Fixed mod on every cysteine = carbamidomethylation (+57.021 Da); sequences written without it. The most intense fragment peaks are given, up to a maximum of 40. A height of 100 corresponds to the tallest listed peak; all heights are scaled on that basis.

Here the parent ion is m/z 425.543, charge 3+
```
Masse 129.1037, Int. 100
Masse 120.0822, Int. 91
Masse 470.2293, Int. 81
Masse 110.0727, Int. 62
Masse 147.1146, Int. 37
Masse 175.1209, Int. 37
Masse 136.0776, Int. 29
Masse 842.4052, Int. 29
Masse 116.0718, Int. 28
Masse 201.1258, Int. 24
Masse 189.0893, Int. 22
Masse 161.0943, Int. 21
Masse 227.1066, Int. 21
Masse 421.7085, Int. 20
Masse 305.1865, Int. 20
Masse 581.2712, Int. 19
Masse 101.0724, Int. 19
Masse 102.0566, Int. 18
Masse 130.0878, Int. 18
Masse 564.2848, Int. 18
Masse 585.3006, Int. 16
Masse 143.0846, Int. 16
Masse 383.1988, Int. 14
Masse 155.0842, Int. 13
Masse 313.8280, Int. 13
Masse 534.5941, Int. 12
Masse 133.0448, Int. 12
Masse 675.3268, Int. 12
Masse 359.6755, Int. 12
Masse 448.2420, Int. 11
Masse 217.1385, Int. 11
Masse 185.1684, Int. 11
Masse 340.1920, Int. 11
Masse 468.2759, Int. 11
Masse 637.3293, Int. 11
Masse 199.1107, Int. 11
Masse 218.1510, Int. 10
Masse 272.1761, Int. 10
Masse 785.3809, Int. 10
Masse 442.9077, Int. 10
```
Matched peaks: 175.1209 y1 +R, 448.2420 y3 +CL, 585.3006 y4 +H, 785.3809 y6 +AE, 842.4052 y7 +G, 421.7085 y7++, 470.2293 y8++ +P, 189.0893 b2 +ST, 161.0943 a2, 155.0842 int. PG, 102.0566 immonium E, 110.0727 immonium H, 120.0822 immonium F, 133.0448 immonium C(cam)
What it could be:
* STFPGAEHCLR (99%)
Mods: only the fixed ones | Elemental formula: C54H83N17O17S | Share of listed intensity explained: 47% | Termini: one end was not made by the enzyme

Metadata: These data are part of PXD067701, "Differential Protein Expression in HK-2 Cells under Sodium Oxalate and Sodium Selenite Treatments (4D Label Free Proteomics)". Sample species: Homo sapiens. Experimental condition: strain: HK-2; material: cells. The digestion used trypsin. The peptide ions were fragmented by HCD; the mass spectrometer was Q Exactive.